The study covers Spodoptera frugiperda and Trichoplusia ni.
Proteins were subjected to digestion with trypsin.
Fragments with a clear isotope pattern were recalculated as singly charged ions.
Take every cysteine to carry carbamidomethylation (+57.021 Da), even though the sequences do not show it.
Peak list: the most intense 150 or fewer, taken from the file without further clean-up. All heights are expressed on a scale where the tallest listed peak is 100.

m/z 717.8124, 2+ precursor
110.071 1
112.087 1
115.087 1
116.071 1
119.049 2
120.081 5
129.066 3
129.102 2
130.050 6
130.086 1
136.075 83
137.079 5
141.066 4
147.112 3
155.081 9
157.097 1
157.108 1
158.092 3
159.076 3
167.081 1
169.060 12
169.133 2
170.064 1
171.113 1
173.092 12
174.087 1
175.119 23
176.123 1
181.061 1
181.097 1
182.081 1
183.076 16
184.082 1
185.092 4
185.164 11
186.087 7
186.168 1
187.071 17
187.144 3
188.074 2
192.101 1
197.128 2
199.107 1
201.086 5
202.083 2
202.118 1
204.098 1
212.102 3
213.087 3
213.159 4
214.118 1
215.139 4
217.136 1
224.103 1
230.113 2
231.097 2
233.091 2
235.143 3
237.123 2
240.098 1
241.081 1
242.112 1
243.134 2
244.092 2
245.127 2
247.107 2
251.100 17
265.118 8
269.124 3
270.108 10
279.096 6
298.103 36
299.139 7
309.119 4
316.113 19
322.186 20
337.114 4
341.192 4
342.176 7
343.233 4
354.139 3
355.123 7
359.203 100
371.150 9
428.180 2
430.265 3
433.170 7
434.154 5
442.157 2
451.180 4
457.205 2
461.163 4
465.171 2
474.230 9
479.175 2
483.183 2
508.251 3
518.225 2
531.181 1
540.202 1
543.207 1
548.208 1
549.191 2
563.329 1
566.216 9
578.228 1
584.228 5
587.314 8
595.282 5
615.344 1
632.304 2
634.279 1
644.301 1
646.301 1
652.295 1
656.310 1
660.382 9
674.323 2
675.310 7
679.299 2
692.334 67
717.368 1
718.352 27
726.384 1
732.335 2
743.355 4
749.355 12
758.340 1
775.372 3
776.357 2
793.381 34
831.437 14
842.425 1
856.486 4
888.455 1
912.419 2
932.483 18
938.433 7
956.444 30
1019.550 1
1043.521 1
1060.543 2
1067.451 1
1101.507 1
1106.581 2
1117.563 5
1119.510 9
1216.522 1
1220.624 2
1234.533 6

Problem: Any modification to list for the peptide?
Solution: The answer is no.

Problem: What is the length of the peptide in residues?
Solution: Length: 12 residues.

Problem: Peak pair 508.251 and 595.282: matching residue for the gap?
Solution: The gap amounts to 87.031; the matching residue is serine (S) at residue mass 87.032.

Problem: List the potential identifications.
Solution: EADYYTPSGEFR, 99%

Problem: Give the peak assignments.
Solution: y1 +R (175.119); y2 +F (322.186); y4 +GE (508.251); y5 +S (595.282); y6 +P (692.334); y7 +T (793.381); y8 +Y (956.444); y9 +Y (1119.510); y10 +D (1234.533); b2 +EA (201.086); b3 +D (316.113); b4 +Y (479.175); y1-H2O (157.108); y1-NH3 (158.092); y6-H2O (674.323); y6-NH3 (675.310); y7-H2O (775.372); y7-NH3 (776.357); y8-H2O (938.433); y10-H2O (1216.522); b2-H2O (183.076); b3-H2O (298.103); b4-H2O (461.163); a2 (173.092); a4 (451.180); internal PS-CO (157.097); internal AD-CO (159.076); internal PS-H2O (167.081); internal TP-CO (171.113); internal TP-H2O (181.097); internal PS (185.092); internal AD (187.071); internal TP (199.107); internal PSG-H2O (224.103); internal YT-CO (237.123); internal PSG (242.112); internal YT-H2O (247.107); internal DY-CO (251.100); internal YT (265.118); internal DY (279.096); internal YYT (428.180); internal DYY (442.157); internal PSGEF (518.225); internal DYYT (543.207); Imm-R-NH3 (112.087); Imm-F (120.081); Imm-Y (136.075); Imm-Y isotope (137.079); y1 isotope (176.123); b2-H2O isotope (184.082); internal AD isotope (188.074)

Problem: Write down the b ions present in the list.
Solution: b2, b3 and b4.

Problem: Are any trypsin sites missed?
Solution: Zero.